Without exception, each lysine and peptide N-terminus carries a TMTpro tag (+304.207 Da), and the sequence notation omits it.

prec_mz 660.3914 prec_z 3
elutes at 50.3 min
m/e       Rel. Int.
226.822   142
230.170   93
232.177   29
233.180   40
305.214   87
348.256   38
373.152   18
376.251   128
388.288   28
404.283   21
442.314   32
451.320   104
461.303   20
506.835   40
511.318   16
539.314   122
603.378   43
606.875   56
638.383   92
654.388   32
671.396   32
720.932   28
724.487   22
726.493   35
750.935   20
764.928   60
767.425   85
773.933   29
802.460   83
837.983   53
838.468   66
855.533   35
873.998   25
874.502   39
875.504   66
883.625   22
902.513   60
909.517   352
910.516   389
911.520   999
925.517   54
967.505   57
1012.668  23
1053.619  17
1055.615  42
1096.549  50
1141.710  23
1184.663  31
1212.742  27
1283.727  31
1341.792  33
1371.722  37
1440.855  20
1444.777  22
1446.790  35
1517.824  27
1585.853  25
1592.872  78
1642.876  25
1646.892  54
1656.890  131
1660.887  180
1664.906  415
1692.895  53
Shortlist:
1. AYVEAEEKK, firm, 99%
Chemical formula: C71[13C]21H150N14[15N]6O26 | Theoretical neutral mass: 1978.1557 Da | Error: -1.7 ppm | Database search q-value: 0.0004 | Source protein: Ribonucleoside-diphosphate reductase (nrdA, Q6MLM3) | Residues: 371-379 | Residues the ladder does not order: none
Fragment ions:
| m/z | ion |
|---|---|
| 305.214 | whole tag |
| 348.256 | a1 |
| 376.251 | b1 |
| 442.314 | y2++ |
| 451.320 | y1 |
| 506.835 | y3++ |
| 511.318 | a2 |
| 539.314 | b2 |
| 606.875 | y5++ |
| 638.383 | b3 |
| 654.388 | precursor-H2O+++ |
| 671.396 | y6++ |
| 720.932 | y7++ |
| 764.928 | b8++ |
| 767.425 | b4 |
| 802.460 | y8++ |
| 838.468 | b5 |
| 883.625 | y2 |
| 967.505 | b6 |
| 1012.668 | y3 |
| 1096.549 | b7 |
| 1141.710 | y4 |
| 1212.742 | y5 |
| 1341.792 | y6 |
| 1440.855 | y7 |

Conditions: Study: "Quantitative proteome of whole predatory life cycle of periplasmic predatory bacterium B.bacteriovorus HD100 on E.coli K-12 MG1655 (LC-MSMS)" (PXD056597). The sample was sourced from Bdellovibrio bacteriovorus HD100. Sample details: strain: HD100 and K-12 MG1655; material: cell pellet; genotype: wild type; medium: Ca/HEPES buffer. The digest was prepared with trypsin. Mass spectrometer: Orbitrap Fusion Lumos.